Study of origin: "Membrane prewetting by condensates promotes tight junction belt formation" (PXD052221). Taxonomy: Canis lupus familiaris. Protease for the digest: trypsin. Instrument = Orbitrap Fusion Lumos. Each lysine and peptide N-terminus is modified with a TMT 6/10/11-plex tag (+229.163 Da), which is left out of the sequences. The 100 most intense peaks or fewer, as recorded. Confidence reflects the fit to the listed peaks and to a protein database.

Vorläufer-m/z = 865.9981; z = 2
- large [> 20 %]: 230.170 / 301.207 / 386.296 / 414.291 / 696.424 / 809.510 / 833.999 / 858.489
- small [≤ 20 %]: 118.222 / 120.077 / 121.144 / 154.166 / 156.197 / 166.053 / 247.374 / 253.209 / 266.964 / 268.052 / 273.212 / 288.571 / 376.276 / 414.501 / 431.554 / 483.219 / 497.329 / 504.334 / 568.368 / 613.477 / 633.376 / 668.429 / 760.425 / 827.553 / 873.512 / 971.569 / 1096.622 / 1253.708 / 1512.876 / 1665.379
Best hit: AIM[Oxidation]AQLPQEQK
P(correct): 0.99
Close rivals: none
Modifications: oxidation on M3
Molecular formula: C70[13C]8H133N17[15N]2O22S
Theoretical neutral mass: 1729.9802 Da
Mass error: +0.8 ppm
Bond coverage: 7 of 10
Protein: Catenin alpha-1 (CTNNA1, A0A8C0SQK1)
Organism: Canis lupus
Explained peaks: 230.170 is intact tag; 273.212 is a1+; 301.207 is b1+; 376.276 is y1+; 386.296 is a2+; 414.291 is b2+; 483.219 is internal PQEQ; 497.329 is b3-CH4SO+; 504.334 is y2+; 568.368 is b4-CH4SO+; 633.376 is y3+; 696.424 is b5-CH4SO+; 760.425 is b5+; 809.510 is b6-CH4SO+; 833.999 is precursor-CH4SO++; 858.489 is y5+; 873.512 is b6+; 971.569 is y6+; 1253.708 is y9-CH4SO+